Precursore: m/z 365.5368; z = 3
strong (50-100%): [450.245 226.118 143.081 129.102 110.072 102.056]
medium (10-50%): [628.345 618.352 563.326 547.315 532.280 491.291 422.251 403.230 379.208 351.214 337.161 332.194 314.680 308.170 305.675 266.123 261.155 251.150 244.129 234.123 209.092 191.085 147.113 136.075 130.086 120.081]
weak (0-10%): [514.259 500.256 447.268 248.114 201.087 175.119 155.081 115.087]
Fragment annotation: y(1) +K (147.113) | y(2) +N (261.155) | y(3) +A (332.194) | y(4) +A (403.230) | y(5) +E (532.280) | b(2) +LH (251.150) | b(3) +G (308.170) | b(4) +A (379.208) | b(5) +A (450.245) | b(6) +L (563.326) | y(1)-H2O (129.102) | y(1)-NH3 (130.086) | y(2)-NH3 (244.129) | y(5)-H2O (514.259) | a(4) (351.214) | a(5) (422.251) | int. AA-CO (115.087) | int. AA (143.081) | int. EA (201.087) | int. HGA (266.123) | int. HGAA (337.161) | immonium E (102.056) | immonium H (110.072)
Rank 1: LHGAALEAANK - high
Calculated monoisotopic mass: 1093.5880 Da
Error: +0.5 ppm
Intensity explained: 73%
Backbone bonds with an ion: 9 of 10
Organism: Neurospora crassa
Neutral mass: 1093.589 Da
Order not shown by the fragments: L1-H2

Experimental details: This sample is of Neurospora crassa origin. The sample: strain: FGSC 2489; genotype: wild type; medium: Vogel's salts, pre-grown on 2% sucrose; treatment: glucomannodextrins; dose: 2 mM; time: 2 minute. The digesting enzyme was trypsin. Instrument for these spectra: Q Exactive.